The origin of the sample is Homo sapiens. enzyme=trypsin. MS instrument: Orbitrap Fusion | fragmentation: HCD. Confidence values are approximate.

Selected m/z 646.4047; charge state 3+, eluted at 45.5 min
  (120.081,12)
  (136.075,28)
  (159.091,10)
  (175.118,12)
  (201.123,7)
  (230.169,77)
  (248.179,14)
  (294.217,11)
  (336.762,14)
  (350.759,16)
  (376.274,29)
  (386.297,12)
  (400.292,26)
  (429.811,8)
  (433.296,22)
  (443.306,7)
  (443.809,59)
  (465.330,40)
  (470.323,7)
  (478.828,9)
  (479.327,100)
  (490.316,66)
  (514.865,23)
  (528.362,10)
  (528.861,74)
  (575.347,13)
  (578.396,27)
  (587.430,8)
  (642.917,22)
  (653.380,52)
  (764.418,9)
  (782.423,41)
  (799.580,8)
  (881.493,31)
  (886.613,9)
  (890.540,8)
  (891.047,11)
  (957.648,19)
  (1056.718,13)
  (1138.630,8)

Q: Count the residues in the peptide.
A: 12 amino acid residues.

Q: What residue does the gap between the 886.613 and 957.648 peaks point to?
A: Observed 71.035, residue mass 71.037, matched to alanine (A).

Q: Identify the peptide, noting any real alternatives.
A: (tmt)-K(tmt)LVSAVVEYGGK(tmt) (prob. 99%)

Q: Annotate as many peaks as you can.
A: 136.08 (imm. Y), 230.17 (tag ion), 294.22 (b(1)++), 350.76 (b(2)++), 376.27 (y(1)+), 400.29 (b(3)++), 433.30 (y(2)+), 443.81 (b(4)++), 470.32 (b(5)-H2O++), 479.33 (b(5)++), 490.32 (y(3)+), 528.86 (b(6)++), 578.40 (b(7)++), 587.43 (b(1)+), 642.92 (b(8)++), 653.38 (y(4)+), 764.42 (y(5)-H2O+), 782.42 (y(5)+), 799.58 (b(3)+), 881.49 (y(6)+), 886.61 (b(4)+), 957.65 (b(5)+), 1056.72 (b(6)+), 1138.63 (y(9)+)

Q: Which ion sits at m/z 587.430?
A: m/z 587.430 is assigned as b(1)+, that is, the first residue (K), charge 1+.